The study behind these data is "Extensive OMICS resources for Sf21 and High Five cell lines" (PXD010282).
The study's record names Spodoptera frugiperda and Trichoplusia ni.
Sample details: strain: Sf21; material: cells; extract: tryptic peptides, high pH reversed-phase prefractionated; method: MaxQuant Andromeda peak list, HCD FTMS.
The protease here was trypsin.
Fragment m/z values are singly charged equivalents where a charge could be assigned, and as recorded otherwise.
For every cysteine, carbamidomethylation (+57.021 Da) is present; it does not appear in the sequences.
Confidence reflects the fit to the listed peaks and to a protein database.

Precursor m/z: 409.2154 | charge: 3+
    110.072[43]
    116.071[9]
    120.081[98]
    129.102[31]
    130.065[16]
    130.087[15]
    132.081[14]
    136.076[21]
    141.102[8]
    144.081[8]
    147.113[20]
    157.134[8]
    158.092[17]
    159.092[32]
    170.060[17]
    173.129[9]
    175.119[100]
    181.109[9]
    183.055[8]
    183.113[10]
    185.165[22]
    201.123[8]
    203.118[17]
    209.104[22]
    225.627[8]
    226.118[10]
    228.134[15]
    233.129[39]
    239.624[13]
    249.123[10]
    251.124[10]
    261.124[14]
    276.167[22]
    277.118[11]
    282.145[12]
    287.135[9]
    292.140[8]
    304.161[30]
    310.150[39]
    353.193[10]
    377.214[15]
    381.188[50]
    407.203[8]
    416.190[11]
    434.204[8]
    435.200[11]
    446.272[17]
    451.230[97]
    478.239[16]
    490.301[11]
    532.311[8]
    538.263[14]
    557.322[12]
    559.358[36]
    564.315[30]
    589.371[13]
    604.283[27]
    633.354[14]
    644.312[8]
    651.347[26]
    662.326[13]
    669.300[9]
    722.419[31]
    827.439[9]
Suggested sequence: ATHAPPSLFER - 0.99
Modifications: none
Formula: C55H84N16O16
Theoretical neutral mass: 1224.6251 Da
Mass error: -0.6 ppm
Matched intensity: 56%
Bonds covered: 8 of 10
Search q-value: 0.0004
Protein match: Helicase domino (LOC118266794, A0A9R0F3K4)
Protein's organism: Spodoptera frugiperda
Order taken from the database: A1-H3
Assigned peaks: 175.119 -> y(1); 120.081 -> imm(F); 451.230 -> y(3); 381.188 -> b(4); 110.072 -> imm(H); 310.150 -> b(3); 304.161 -> y(2); 564.315 -> y(4); 651.347 -> y(5); 209.104 -> internal-HA; 158.092 -> y(1)-NH3; 478.239 -> b(5); 662.326 -> b(7); 239.624 -> b(5)++; 282.145 -> internal-PPS; 277.118 -> internal-FE; 353.193 -> a(4); 183.113 -> internal-SL-H2O; 226.118 -> y(3)++; 249.123 -> internal-FE-CO; 287.135 -> y(2)-NH3; 827.439 -> y(7)-H2O; 181.109 -> internal-HA-CO; 173.129 -> internal-SL-CO; 407.203 -> internal-THAP; 292.140 -> b(3)-H2O; 434.204 -> y(3)-NH3; 201.123 -> internal-SL; 644.312 -> b(7)-H2O